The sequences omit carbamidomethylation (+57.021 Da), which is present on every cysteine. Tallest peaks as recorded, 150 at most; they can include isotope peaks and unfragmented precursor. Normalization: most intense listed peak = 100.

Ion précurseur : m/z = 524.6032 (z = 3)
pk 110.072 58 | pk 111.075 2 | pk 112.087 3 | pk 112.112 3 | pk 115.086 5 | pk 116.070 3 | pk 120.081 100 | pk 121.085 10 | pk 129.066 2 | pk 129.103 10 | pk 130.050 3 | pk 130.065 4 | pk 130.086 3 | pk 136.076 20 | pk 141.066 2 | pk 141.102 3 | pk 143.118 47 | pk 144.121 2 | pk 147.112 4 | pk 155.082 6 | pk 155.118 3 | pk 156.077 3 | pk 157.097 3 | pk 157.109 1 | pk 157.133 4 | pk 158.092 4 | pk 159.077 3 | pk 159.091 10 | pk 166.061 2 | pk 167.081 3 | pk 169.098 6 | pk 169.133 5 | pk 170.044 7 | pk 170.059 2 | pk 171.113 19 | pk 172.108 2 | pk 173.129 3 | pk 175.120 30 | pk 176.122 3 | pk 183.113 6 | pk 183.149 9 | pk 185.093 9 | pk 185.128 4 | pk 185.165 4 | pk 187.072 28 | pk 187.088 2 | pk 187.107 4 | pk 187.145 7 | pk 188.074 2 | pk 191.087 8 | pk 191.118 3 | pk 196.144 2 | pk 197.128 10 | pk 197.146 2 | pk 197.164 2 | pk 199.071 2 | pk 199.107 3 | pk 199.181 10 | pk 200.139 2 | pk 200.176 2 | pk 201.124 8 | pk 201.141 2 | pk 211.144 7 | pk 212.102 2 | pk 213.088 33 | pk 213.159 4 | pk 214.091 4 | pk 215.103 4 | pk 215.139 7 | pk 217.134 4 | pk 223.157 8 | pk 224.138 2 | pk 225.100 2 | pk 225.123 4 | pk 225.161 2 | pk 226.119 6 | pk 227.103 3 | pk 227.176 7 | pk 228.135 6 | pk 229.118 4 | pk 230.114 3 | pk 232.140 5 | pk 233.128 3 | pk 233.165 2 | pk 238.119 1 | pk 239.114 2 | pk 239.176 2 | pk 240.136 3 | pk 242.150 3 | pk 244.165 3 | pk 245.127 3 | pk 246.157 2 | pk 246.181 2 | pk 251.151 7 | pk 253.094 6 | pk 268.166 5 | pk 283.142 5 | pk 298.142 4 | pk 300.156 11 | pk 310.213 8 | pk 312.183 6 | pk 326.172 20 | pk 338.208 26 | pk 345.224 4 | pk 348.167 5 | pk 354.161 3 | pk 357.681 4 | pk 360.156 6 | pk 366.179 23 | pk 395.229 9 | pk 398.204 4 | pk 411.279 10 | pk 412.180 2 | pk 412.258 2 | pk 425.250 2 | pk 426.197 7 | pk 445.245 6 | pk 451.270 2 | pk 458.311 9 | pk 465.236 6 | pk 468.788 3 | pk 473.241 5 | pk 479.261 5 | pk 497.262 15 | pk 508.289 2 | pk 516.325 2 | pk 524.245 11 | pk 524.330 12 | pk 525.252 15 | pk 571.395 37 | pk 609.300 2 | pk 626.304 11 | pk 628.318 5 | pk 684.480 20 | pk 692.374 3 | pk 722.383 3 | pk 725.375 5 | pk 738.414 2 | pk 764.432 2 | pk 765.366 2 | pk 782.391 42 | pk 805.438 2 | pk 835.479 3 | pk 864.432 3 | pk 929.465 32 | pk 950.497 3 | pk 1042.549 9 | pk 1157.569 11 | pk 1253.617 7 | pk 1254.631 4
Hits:
#1 GIFPDLFGVENAHR	confident
Modified residues: none
Chemical formula: C72H106N20O20
Calculated mass: 1570.7892 Da
Matched intensity: 39%
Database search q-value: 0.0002
Organism: Streptomyces rimosus
Measured neutral mass: 1570.788 Da
Residues the ladder does not order: G1-I2, F3-P4, N11-A12
Ion assignments: 175.120: y1, 312.183: y2, 497.262: y4, 626.304: y5, 725.375: y6, 782.391: y7, 929.465: y8, 465.236: y8²⁺, 1042.549: y9, 1157.569: y10, 171.113: b2, 157.109: y1-H2O, 158.092: y1-NH3, 765.366: y7-NH3, 143.118: a2, 326.172: int. PDL, 360.156: int. FPD, 473.241: int. IFPD, 110.072: imm H, 112.087: imm R-NH3, 120.081: imm F, 111.075: imm H 13C, 121.085: imm F 13C, 144.121: a2 13C, 176.122: y1 13C

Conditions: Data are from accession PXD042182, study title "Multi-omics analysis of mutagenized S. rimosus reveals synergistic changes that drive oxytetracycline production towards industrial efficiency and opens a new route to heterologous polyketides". The biological source of the sample is Streptomyces rimosus subsp. rimosus. Sample details: material: cells. Protein digestion was performed with trypsin. Instrument | Q Exactive HF. Processing: isotope clusters collapsed and converted to charge 1; other peaks left as measured.